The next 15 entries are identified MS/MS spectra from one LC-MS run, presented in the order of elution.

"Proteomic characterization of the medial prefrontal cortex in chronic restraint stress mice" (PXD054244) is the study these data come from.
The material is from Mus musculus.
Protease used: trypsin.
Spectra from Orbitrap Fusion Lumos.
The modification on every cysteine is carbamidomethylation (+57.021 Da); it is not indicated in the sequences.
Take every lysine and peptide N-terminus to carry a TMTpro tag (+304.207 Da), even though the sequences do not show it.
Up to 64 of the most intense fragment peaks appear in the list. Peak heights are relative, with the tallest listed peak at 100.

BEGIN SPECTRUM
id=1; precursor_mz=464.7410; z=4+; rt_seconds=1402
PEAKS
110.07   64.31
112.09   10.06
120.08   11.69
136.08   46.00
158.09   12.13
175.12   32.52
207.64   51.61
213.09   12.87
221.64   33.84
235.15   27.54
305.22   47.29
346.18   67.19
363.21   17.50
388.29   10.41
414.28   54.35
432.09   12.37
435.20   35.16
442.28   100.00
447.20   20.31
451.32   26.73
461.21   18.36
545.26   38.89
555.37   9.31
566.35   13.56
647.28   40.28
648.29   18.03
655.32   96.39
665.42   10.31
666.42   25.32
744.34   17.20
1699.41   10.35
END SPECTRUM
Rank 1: HLPDYRDPPDGGGR
Confidence: high
Also possible: n/a
What each peak is:
- 110.07: imm H
- 112.09: imm R-NH3
- 136.08: imm Y
- 158.09: y1-NH3
- 175.12: y1
- 213.09: int(PD)
- 221.64: b1++
- 305.22: cleaved tag
- 346.18: y4
- 414.28: a1
- 435.20: int(DYR)
- 442.28: b1
- 461.21: y5
- 545.26: y10++
- 555.37: b2
- 647.28: int(PDYRD)
- 655.32: y7
- 744.34: int(PDYRDP)

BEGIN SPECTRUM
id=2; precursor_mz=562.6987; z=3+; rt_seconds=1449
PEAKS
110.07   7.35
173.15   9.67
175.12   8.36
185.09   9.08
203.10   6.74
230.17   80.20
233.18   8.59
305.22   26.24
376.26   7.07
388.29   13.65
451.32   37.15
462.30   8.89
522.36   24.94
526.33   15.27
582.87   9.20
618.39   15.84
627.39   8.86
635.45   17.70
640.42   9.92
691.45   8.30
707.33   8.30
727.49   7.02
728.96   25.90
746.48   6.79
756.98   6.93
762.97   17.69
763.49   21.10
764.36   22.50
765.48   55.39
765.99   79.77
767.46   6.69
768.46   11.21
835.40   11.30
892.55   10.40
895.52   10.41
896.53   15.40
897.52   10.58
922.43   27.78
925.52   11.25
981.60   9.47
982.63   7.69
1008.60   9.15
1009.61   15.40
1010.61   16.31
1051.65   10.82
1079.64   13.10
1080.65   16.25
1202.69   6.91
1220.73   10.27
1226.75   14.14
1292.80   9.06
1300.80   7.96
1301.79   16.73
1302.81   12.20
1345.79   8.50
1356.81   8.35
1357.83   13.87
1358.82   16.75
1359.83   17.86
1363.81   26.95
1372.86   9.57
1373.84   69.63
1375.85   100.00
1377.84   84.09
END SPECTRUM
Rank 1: GKEQLAK
Confidence: fairly high
Also possible: n/a
What each peak is:
- 305.22: cleaved tag
- 451.32: y1
- 462.30: b3++
- 522.36: y2
- 526.33: b4++
- 582.87: b5++
- 618.39: b6++
- 635.45: y3
- 746.48: y4-NH3
- 892.55: y5
- 1051.65: b4

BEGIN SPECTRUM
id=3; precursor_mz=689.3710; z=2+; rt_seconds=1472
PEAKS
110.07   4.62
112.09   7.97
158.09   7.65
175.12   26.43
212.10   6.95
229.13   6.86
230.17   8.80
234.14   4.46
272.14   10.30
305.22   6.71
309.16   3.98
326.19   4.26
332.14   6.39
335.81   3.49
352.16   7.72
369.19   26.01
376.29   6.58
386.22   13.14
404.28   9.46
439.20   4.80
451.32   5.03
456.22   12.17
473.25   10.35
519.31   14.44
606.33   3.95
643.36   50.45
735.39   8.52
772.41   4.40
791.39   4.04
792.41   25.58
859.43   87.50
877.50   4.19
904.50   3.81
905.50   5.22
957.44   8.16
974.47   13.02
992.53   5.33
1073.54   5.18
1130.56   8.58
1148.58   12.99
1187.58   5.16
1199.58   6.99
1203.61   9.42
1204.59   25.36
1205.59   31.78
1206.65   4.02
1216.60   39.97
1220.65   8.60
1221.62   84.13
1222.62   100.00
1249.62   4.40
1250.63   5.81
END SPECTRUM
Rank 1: VDSEGISPNR
Confidence: high
Also possible: n/a
What each peak is:
- 112.09: imm R-NH3
- 158.09: y1-NH3
- 175.12: y1
- 212.10: int(PN)
- 272.14: y2-NH3
- 305.22: cleaved tag
- 369.19: y3-NH3
- 376.29: a1
- 386.22: y3
- 404.28: b1
- 456.22: y4-NH3
- 473.25: y4
- 519.31: b2
- 606.33: b3
- 643.36: y6
- 735.39: b4
- 772.41: y7
- 792.41: b5
- 859.43: y8
- 877.50: a6
- 905.50: b6
- 957.44: y9-NH3
- 974.47: y9
- 992.53: b7
- 1203.61: b9

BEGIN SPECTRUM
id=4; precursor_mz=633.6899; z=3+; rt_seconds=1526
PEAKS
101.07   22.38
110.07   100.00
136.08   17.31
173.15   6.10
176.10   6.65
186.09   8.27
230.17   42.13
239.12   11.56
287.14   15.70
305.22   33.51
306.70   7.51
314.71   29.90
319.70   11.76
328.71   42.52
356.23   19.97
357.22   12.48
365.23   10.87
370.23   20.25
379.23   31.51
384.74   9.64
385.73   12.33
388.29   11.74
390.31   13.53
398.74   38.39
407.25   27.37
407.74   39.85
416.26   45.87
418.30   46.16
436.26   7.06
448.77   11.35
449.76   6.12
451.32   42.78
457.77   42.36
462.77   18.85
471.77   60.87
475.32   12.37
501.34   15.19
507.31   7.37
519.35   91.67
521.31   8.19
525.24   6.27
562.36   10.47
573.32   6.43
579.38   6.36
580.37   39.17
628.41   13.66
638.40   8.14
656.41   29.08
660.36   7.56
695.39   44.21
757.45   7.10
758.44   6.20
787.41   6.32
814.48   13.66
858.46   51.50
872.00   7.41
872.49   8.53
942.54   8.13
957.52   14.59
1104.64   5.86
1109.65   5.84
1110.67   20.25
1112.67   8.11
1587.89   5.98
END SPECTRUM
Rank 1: ITHTGQVYDEK
Confidence: high
Also possible: n/a
What each peak is:
- 101.07: imm Q
- 110.07: imm H
- 136.08: imm Y
- 186.09: int(GQ)
- 239.12: int(TH)
- 287.14: int(TGQ)
- 305.22: cleaved tag
- 319.70: b3-H2O++
- 328.71: b3++
- 370.23: b4-H2O++
- 379.23: b4++
- 390.31: a1
- 398.74: b5-H2O++
- 407.74: b5++
- 418.30: b1
- 451.32: y1
- 462.77: b6-H2O++
- 471.77: b6++
- 501.34: b2-H2O
- 519.35: b2
- 521.31: b7++
- 562.36: y2-H2O
- 580.37: y2
- 628.41: a3
- 638.40: b3-H2O
- 656.41: b3
- 660.36: b9++
- 695.39: y3
- 757.45: b4
- 814.48: b5
- 858.46: y4
- 942.54: b6
- 957.52: y5

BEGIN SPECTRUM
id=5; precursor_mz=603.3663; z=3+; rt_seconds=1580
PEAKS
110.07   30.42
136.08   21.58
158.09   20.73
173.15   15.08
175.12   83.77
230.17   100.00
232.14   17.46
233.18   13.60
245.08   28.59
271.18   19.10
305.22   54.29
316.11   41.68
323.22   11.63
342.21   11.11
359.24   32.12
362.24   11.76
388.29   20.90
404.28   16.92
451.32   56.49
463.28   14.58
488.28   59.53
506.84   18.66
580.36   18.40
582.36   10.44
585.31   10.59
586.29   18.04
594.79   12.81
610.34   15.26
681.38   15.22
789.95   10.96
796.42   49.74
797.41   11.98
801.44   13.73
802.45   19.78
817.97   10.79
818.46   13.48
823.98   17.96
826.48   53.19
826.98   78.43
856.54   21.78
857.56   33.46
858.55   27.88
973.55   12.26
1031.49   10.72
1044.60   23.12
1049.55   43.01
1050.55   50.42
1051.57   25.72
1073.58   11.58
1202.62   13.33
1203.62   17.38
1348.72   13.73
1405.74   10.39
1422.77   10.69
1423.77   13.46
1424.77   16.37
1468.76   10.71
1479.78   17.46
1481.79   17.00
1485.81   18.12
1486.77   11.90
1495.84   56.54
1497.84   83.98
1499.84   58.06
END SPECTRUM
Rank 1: GTFADKEK
Confidence: fairly high
Also possible: n/a
What each peak is:
- 305.22: cleaved tag
- 362.24: b1
- 451.32: y1
- 463.28: b2
- 506.84: y3++
- 580.36: y2
- 582.36: a3
- 610.34: b3
- 681.38: b4
- 796.42: b5

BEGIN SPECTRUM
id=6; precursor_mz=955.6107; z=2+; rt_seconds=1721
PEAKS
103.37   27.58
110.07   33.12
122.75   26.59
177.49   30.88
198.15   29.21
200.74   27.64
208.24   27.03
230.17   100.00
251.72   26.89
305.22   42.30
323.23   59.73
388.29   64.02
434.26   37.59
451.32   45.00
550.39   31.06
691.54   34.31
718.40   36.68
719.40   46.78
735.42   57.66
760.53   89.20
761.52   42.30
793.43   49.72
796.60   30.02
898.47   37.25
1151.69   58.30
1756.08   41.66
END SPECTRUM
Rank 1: EFHKPLVK
Confidence: high
Also possible: n/a
What each peak is:
- 110.07: imm H
- 434.26: b1
- 451.32: y1
- 550.39: y2
- 760.53: y4

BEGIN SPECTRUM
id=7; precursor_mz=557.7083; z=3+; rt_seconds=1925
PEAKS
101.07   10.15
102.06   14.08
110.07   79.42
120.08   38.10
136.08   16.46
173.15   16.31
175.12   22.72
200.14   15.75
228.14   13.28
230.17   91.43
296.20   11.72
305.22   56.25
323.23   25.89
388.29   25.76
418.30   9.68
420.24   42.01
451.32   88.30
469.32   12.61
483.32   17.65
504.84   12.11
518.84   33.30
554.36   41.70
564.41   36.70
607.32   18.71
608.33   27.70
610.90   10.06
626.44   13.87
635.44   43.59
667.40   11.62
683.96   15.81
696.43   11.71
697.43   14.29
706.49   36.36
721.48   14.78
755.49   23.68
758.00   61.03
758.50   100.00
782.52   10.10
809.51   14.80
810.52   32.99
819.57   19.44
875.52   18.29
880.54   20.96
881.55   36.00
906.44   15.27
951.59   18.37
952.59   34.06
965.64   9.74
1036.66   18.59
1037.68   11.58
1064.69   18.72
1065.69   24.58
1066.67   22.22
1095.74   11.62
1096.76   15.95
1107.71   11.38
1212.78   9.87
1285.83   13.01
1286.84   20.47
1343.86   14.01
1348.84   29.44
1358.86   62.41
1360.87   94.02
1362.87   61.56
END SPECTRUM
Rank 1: DKLAAIK
Confidence: high
Also possible: n/a
What each peak is:
- 305.22: cleaved tag
- 420.24: b1
- 451.32: y1
- 483.32: b3++
- 518.84: b4++
- 554.36: b5++
- 564.41: y2
- 610.90: b6++
- 626.44: y6++
- 635.44: y3
- 706.49: y4
- 819.57: y5
- 965.64: b3
- 1107.71: b5

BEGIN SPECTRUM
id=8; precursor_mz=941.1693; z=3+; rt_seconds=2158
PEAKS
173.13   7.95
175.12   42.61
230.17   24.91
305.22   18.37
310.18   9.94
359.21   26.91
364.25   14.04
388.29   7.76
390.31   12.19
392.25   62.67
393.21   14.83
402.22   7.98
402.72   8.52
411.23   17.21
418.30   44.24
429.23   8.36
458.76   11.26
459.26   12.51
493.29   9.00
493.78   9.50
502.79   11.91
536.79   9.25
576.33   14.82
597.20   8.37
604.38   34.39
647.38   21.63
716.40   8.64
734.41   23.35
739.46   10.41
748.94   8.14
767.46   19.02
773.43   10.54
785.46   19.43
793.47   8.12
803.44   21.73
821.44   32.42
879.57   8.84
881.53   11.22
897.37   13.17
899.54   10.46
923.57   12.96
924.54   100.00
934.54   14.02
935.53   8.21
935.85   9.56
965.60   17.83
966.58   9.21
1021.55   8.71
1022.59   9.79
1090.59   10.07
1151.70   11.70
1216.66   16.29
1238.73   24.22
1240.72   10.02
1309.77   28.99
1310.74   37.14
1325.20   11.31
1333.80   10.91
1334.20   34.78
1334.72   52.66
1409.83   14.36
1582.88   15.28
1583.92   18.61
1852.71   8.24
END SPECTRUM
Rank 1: SPSASSLSSMSSVASSVSSKPSR
Confidence: fairly high
Also possible: n/a
What each peak is:
- 175.12: y1
- 305.22: cleaved tag
- 359.21: y3
- 364.25: a1
- 392.25: b1
- 576.33: b3
- 647.38: b4
- 716.40: b5-H2O
- 734.41: b5
- 803.44: b6-H2O
- 821.44: b6
- 1021.55: b8
- 1090.59: b9-H2O
- 1238.73: y9
- 1582.88: y13

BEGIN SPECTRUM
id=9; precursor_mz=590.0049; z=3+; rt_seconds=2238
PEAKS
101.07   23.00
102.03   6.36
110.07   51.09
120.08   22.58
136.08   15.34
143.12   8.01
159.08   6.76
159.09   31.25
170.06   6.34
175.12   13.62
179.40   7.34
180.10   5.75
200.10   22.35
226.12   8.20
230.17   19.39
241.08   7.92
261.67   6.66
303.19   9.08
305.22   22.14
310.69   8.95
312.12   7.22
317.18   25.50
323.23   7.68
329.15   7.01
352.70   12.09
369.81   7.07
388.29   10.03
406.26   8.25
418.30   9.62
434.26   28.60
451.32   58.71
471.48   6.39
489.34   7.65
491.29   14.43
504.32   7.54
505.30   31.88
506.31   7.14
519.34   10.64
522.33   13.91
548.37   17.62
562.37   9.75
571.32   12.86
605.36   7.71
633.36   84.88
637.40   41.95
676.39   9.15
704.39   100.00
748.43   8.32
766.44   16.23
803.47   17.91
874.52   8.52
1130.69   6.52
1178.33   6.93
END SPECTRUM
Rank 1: EAQAVAQEWK
Confidence: high
Also possible: n/a
What each peak is:
- 101.07: imm Q
- 159.09: imm W
- 200.10: int(AQ)
- 305.22: cleaved tag
- 310.69: y2-NH3++
- 329.15: int(AQE)
- 406.26: a1
- 434.26: b1
- 451.32: y1
- 505.30: b2
- 605.36: a3
- 633.36: b3
- 637.40: y2
- 704.39: b4
- 748.43: y3-H2O
- 766.44: y3
- 803.47: b5

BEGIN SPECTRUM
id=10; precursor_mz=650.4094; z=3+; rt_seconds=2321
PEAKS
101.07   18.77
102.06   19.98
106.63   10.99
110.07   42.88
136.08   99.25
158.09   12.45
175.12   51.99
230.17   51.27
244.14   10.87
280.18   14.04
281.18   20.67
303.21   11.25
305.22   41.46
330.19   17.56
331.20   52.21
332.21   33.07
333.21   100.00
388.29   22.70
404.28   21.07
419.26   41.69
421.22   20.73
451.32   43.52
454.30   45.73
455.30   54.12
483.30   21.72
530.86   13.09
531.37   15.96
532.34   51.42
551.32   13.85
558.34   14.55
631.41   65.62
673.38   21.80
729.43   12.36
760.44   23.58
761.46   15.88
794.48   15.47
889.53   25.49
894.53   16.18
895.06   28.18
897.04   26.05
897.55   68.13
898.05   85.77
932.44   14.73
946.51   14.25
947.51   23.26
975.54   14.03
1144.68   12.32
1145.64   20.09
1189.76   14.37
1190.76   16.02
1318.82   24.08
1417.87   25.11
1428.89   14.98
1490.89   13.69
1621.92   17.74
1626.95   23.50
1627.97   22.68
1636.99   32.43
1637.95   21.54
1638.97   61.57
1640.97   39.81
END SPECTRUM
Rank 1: NIVEEQLVLKR
Confidence: high
Also possible: n/a
What each peak is:
- 101.07: imm Q
- 102.06: imm E
- 158.09: y1-NH3
- 175.12: y1
- 305.22: cleaved tag
- 419.26: b1
- 530.86: y6++
- 531.37: y6++ isotope
- 532.34: b2
- 631.41: b3
- 1189.76: y7
- 1190.76: y7 isotope
- 1318.82: y8
- 1417.87: y9

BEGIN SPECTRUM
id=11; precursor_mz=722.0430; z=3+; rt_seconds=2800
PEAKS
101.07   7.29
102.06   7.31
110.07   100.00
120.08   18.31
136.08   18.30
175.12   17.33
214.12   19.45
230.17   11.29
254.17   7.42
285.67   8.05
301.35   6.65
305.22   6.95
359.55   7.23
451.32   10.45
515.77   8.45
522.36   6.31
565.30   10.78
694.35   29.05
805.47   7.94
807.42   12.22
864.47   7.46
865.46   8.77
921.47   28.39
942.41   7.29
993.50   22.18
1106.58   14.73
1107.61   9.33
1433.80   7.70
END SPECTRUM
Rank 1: MEEINHLEAAESIAFR
Confidence: high
Also possible: n/a
What each peak is:
- 102.06: imm E
- 110.07: imm H
- 120.08: imm F
- 175.12: y1
- 305.22: cleaved tag
- 565.30: b2
- 694.35: b3
- 807.42: b4
- 864.47: y8
- 921.47: b5
- 993.50: y9
- 1106.58: y10

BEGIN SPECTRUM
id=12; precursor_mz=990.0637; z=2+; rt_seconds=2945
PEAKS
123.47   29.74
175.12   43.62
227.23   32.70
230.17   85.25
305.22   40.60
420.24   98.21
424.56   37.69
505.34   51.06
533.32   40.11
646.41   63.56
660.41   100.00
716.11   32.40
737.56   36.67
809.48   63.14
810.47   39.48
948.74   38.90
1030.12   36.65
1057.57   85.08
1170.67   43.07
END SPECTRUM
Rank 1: DIIYIGGAPDVATLTR
Confidence: fairly high
Also possible: n/a
What each peak is:
- 175.12: y1
- 305.22: cleaved tag
- 420.24: b1
- 505.34: a2
- 533.32: b2
- 646.41: b3
- 660.41: y6
- 809.48: b4
- 1057.57: y11
- 1170.67: y12

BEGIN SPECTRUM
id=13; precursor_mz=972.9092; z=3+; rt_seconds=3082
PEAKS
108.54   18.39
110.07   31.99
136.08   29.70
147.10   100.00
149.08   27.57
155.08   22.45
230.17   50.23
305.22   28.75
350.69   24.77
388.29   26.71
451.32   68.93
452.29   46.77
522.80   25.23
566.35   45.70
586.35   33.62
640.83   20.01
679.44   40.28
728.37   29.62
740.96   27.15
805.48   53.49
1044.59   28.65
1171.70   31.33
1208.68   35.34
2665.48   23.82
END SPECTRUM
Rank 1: FSAEKPVIEVPSMTILDK
Confidence: fairly high
Also possible: n/a
What each peak is:
- 305.22: cleaved tag
- 451.32: y1
- 452.29: b1
- 566.35: y2
- 586.35: b5++
- 679.44: y3
- 740.96: b8++
- 805.48: b9++
- 1171.70: b5
- 1208.68: y8

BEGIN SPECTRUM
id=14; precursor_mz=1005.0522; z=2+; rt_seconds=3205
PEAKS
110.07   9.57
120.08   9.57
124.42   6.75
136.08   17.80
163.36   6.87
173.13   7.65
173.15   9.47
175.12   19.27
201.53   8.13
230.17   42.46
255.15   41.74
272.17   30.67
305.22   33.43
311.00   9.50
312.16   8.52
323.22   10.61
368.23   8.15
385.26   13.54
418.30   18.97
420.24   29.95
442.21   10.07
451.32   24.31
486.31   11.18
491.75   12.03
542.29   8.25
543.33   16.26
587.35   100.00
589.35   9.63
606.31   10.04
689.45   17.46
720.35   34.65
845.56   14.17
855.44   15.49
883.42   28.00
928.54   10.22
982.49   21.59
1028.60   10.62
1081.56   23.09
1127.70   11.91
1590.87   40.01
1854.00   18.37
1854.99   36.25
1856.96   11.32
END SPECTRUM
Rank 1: DGENYVVLLDTTLPR
Confidence: high
Also possible: n/a
What each peak is:
- 136.08: imm Y
- 175.12: y1
- 255.15: y2-NH3
- 272.17: y2
- 305.22: cleaved tag
- 368.23: y3-NH3
- 385.26: y3
- 420.24: b1
- 486.31: y4
- 587.35: y5
- 606.31: b3
- 720.35: b4
- 883.42: b5
- 928.54: y8
- 982.49: b6
- 1081.56: b7

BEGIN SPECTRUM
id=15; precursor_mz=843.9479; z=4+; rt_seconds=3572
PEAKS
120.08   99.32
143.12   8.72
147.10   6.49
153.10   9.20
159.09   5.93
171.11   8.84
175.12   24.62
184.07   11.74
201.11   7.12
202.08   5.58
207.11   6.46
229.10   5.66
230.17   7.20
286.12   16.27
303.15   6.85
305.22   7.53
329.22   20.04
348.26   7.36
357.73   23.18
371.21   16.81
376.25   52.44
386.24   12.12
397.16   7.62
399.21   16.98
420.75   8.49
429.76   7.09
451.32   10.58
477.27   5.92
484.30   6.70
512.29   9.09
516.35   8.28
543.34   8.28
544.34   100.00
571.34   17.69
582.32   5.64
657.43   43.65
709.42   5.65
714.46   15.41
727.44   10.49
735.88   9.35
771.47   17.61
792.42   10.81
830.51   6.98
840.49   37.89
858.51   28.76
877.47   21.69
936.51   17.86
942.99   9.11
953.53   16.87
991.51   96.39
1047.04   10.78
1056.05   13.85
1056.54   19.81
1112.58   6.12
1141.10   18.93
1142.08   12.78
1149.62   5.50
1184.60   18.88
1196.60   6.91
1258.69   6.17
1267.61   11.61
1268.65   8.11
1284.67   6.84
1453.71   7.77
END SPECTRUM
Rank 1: APALGGSFSGLEPMGLLWAMEPERPLWR
Confidence: high
Also possible: n/a
What each peak is:
- 120.08: imm F
- 143.12: int(LG-CO)
- 159.09: imm W
- 171.11: int(LG)
- 175.12: y1
- 184.07: int(GGS-H2O)
- 201.11: int(PM-CO)
- 202.08: int(GGS)
- 229.10: int(PM)
- 286.12: int(PMG)
- 305.22: cleaved tag
- 348.26: a1
- 371.21: int(LWA)
- 376.25: b1
- 399.21: int(PMGL)
- 477.27: y7++
- 512.29: int(PMGLL)
- 516.35: a3
- 544.34: b3
- 571.34: y4
- 657.43: b4
- 714.46: b5
- 727.44: y5
- 735.88: y11++
- 771.47: b6
- 792.42: y12++
- 830.51: a7
- 840.49: b7-H2O
- 858.51: b7
- 877.47: y14++
- 936.51: y7-NH3
- 942.99: y15++
- 953.53: y7
- 991.51: y16++
- 1047.04: y17-H2O++
- 1056.05: y17++
- 1112.58: y18++
- 1141.10: y19++
- 1149.62: b10
- 1184.60: y20++
- 1196.60: y9-NH3
- 1267.61: y10-NH3
- 1284.67: y10
- 1453.71: y11-NH3